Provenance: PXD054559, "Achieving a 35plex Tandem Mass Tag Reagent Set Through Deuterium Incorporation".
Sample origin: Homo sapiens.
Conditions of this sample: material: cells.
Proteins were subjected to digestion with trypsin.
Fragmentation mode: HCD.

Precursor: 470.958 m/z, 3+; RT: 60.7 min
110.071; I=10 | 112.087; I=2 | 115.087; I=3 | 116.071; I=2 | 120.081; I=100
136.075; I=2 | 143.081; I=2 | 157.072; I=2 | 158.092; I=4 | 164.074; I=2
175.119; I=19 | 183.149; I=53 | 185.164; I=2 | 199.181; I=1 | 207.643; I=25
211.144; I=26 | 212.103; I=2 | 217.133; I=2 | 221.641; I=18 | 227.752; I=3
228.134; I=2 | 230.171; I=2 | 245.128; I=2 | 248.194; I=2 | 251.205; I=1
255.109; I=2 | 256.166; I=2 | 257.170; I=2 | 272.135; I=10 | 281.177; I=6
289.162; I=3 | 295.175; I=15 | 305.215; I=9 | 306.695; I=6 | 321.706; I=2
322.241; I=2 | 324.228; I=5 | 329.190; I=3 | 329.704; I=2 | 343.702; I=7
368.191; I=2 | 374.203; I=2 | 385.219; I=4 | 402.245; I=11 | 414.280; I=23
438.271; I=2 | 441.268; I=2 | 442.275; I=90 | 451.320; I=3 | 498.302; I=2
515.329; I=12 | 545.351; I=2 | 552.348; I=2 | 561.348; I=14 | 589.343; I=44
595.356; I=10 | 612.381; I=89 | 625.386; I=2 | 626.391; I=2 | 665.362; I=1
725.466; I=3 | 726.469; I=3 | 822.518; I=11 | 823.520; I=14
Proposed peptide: [TMTpro]-HFPIPLINR (99%)
PTMs: a TMTpro tag on the N-terminus | Formula: C61[13C]7H108N16[15N]2O14 | Calculated monoisotopic mass: 1409.8468 Da | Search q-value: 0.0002 | Taxon: Homo sapiens
Peaks accounted for:
110.071; I=10 imm(H) | 112.087; I=2 imm(R-NH3) | 115.087; I=3 ? | 116.071; I=2 ? | 120.081; I=100 imm(F)
136.075; I=2 ? | 143.081; I=2 ? | 157.072; I=2 ? | 158.092; I=4 y_1-NH3+ | 164.074; I=2 ?
175.119; I=19 y_1+ | 183.149; I=53 int PI-CO | 185.164; I=2 ? | 199.181; I=1 ? | 207.643; I=25 ?
211.144; I=26 int PI | 212.103; I=2 ? | 217.133; I=2 int FP-CO | 221.641; I=18 b_1++ | 227.752; I=3 ?
228.134; I=2 int IN | 230.171; I=2 ? | 245.128; I=2 int FP | 248.194; I=2 ? | 251.205; I=1 ?
255.109; I=2 ? | 256.166; I=2 ? | 257.170; I=2 ? | 272.135; I=10 y_2-NH3+ | 281.177; I=6 ?
289.162; I=3 y_2+ | 295.175; I=15 b_2++ | 305.215; I=9 cleaved tag | 306.695; I=6 y_5++ | 321.706; I=2 ?
322.241; I=2 ? | 324.228; I=5 int IPL | 329.190; I=3 ? | 329.704; I=2 ? | 343.702; I=7 b_3++
368.191; I=2 ? | 374.203; I=2 ? | 385.219; I=4 y_3-NH3+ | 402.245; I=11 y_3+ | 414.280; I=23 a_1+
438.271; I=2 int PLIN | 441.268; I=2 ? | 442.275; I=90 b_1+ | 451.320; I=3 ? | 498.302; I=2 y_4-NH3+
515.329; I=12 y_4+ | 545.351; I=2 ? | 552.348; I=2 ? | 561.348; I=14 a_2+ | 589.343; I=44 b_2+
595.356; I=10 y_5-NH3+ | 612.381; I=89 y_5+ | 625.386; I=2 ? | 626.391; I=2 ? | 665.362; I=1 ?
725.466; I=3 y_6+ | 726.469; I=3 ? | 822.518; I=11 y_7+ | 823.520; I=14 ?